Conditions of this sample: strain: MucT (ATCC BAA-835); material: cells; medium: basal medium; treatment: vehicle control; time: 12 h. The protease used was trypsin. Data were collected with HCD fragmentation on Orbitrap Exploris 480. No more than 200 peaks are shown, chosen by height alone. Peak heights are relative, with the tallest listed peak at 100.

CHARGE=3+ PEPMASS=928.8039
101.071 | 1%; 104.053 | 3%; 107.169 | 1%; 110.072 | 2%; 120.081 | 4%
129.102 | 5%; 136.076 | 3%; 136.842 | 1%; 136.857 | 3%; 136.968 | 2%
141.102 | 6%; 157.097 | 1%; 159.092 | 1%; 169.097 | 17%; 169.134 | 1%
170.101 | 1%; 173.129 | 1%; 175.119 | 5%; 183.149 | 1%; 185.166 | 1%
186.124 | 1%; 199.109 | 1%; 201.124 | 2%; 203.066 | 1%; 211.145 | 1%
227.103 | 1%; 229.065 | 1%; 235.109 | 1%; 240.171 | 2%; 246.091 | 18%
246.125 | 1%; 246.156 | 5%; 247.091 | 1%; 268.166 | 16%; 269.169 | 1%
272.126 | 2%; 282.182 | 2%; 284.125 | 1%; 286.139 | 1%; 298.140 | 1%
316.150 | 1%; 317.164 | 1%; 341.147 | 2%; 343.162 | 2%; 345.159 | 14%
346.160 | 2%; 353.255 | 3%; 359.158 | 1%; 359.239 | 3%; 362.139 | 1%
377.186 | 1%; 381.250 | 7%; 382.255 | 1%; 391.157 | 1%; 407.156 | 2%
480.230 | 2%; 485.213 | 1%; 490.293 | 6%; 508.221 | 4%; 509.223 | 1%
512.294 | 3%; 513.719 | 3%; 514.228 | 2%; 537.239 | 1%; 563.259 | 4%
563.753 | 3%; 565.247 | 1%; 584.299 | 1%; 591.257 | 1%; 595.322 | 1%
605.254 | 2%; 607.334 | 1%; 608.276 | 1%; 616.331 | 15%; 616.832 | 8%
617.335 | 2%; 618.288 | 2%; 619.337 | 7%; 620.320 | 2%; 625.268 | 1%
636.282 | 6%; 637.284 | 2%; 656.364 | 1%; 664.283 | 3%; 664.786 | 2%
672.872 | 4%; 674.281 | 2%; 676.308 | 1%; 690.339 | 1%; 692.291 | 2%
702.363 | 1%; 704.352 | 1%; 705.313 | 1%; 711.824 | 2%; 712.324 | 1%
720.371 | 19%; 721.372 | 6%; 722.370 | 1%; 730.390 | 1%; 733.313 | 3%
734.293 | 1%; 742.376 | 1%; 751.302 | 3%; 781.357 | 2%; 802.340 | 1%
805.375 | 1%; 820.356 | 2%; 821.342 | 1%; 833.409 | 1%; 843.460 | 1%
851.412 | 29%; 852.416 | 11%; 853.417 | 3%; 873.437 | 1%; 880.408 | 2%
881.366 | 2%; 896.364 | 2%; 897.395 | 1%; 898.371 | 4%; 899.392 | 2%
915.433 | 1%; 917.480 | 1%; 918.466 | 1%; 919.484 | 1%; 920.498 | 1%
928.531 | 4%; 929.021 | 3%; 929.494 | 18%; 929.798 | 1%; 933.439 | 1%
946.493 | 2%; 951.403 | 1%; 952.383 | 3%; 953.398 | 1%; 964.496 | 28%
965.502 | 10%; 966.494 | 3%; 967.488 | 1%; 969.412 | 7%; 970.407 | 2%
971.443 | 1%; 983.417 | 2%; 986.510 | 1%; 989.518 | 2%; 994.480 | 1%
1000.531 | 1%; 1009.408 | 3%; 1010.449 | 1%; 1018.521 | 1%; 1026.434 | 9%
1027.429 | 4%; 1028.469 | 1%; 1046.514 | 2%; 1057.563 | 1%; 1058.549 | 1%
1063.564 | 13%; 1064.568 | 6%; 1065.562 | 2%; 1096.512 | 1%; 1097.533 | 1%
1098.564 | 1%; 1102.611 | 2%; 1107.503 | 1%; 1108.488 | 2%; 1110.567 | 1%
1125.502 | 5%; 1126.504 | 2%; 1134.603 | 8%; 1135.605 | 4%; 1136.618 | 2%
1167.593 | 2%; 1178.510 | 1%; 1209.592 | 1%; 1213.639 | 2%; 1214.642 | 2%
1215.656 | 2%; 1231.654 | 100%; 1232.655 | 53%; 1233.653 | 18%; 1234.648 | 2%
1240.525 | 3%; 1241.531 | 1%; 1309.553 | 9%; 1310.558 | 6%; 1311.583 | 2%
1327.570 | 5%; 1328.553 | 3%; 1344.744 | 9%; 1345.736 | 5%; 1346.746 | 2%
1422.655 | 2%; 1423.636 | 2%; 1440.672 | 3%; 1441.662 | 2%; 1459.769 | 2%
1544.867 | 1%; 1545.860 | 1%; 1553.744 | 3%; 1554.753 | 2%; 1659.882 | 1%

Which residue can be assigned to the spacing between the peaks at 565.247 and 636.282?
The difference is 71.035, which corresponds to alanine (A), residue mass 71.037.

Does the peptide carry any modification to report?
No, nothing to report.

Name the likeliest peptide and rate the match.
{"MNVYGADFAGVDSLLPAVLMTEMIAR": 0.99}

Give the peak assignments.
y11 1231.654 | y11 iso1 1232.655 | y7 851.412 | y8 964.496 | y6 720.371 | b2 246.091 | y11 iso2 1233.653 | internal PA 169.097 | internal PAV 268.166 | y11(2+) 616.331 | b3 345.159 | y9 1063.564 | y7 iso1 852.416 | y8 iso1 965.502 | b10 1026.434 | y12 1344.744 | b13-18 1309.553 | y11(2+) iso1 616.832 | y10 1134.603 | b9 969.412 | internal LPAV 381.250 | y9 iso1 1064.568 | b6 636.282 | internal PA-28 141.102 | b13-18 iso1 1310.558 | y6 iso1 721.372 | b11 1125.502 | y2 246.156 | y1 175.119 | internal GV-28 129.102 | b13 1327.570 | b10 iso1 1027.429 | y12(2+) 672.872 | immonium F 120.081 | b8 898.371 | y10 iso1 1135.605 | b4 508.221 | b7 751.302 | y7 iso2 853.417 | b9-17 952.383 | b12 1240.525 | immonium M 104.053 | y3 359.239 | immonium Y 136.076 | b15 1553.744 | b10-17 1009.408 | internal PAVLM 512.294 | b11 iso1 1126.504 | b3 iso1 346.160 | b9 iso1 970.407 | y11(2+) iso2 617.335 | b14-17 1423.636 | internal LPA 282.182 | b15 iso1 1554.753 | b11-17 1108.488 | y11-18 iso1 1214.642 | y11 iso3 1234.648 | y11-18 1213.639 | y10 iso2 1136.618 | y8-18 946.493 | a4 480.230 | internal GVD 272.126 | internal SL 201.124 | internal AGVD 343.162 | internal YGAD 407.156 | b6 iso1 637.284 | b5 565.247 | internal PAV iso1 269.169 | internal DSL-18 298.140 | internal LP 211.145 | internal DS 203.066 | b2-17 229.065 | y15 1659.882 | internal GV 157.097 | internal GVDS 359.158 | b9-18 951.403 | a3 317.164 | internal MTE 362.139 | internal LP-28 183.149 | b12 iso1 1241.531 | y21(2+) 1110.567 | b11-18 1107.503 | internal LPAV iso1 382.255 | internal PA iso1 170.101 | b4 iso1 509.223 | internal DSL 316.150 | y14 1544.867 | y14 iso1 1545.860 | y7-18 833.409 | y6-18 702.363 | internal SL-28 173.129 | y6 iso2 722.370